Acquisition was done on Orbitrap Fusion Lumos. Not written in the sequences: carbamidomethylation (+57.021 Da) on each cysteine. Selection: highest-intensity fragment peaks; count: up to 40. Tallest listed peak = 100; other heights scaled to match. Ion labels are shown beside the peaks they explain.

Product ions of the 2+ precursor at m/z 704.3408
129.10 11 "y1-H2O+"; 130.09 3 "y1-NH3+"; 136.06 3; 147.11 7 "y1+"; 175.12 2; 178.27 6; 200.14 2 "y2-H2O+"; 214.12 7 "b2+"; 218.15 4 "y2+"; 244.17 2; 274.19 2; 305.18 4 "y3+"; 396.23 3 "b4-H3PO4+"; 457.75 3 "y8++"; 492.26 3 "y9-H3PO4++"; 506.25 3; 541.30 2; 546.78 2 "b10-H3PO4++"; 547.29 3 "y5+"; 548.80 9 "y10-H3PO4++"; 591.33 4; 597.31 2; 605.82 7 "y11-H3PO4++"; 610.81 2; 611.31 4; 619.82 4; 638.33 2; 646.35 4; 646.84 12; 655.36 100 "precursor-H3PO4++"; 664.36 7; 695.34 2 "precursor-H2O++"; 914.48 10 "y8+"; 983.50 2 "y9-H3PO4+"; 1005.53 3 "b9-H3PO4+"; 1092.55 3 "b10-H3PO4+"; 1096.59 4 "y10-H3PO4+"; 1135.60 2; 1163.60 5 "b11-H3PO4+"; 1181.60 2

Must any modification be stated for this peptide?
Yes, it carries phosphorylation on S4.

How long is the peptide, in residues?
12 residues in total.

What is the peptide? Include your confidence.
VNLS[Phospho]PNRNQSAK [99%]

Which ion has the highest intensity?
Peak m/z 655.36 -> precursor-H3PO4++: the whole peptide after loss of phosphoric acid.

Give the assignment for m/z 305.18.
What appears at m/z 305.18 is y3+, namely the last 3 residues (SAK), charge 1+.

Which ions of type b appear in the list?
b2.